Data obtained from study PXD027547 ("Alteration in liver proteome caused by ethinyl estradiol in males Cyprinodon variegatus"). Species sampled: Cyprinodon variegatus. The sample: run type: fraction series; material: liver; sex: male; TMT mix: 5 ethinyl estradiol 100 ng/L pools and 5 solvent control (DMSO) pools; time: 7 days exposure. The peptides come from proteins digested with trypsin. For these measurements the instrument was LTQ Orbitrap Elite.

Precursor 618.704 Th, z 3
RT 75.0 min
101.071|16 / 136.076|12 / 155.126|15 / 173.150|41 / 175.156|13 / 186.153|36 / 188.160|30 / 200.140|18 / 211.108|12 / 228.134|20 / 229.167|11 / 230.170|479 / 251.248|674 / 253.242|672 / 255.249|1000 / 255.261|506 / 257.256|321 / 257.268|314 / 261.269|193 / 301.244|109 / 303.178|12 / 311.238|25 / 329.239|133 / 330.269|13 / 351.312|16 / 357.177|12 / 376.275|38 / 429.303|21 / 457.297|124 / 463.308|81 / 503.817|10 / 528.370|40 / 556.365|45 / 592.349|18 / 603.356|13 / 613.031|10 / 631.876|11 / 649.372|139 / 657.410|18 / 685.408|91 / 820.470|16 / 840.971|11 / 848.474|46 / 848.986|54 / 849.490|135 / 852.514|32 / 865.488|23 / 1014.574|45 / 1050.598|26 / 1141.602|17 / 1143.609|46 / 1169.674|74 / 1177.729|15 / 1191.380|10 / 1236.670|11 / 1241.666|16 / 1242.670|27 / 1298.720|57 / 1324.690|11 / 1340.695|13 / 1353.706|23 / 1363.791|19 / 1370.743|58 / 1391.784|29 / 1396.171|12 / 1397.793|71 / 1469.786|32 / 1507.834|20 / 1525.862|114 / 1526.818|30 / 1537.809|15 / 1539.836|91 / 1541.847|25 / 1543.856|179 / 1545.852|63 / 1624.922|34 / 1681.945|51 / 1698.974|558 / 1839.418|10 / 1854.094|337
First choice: (+229.16)-VQVEYK(+229.16)GESK(+229.16) [0.99]
PTMs: a TMT 6/10/11-plex tag on the N-terminus, a TMT 6/10/11-plex tag on K6 and a TMT 6/10/11-plex tag on K10
Precursor neutral mass: 1853.090 Da
Order not shown by the fragments: none
Ion assignments:
| m/z | ion |
|---|---|
| 101.071 | immonium Q |
| 136.076 | immonium Y |
| 230.170 | cleaved tag |
| 301.244 | a1 |
| 329.239 | b1 |
| 376.275 | y1 |
| 429.303 | a2 |
| 457.297 | b2 |
| 463.308 | y2 |
| 503.817 | y5(2+) |
| 528.370 | a3 |
| 556.365 | b3 |
| 592.349 | y3 |
| 613.031 | p-NH3(3+) |
| 631.876 | b7(2+) |
| 649.372 | y4 |
| 657.410 | a4 |
| 685.408 | b4 |
| 820.470 | a5 |
| 848.474 | b5 |
| 1298.720 | y7 |
| 1363.791 | a8 |
| 1391.784 | b8 |
| 1397.793 | y8 |
| 1507.834 | y9-H2O |
| 1525.862 | y9 |
| 1854.094 | p |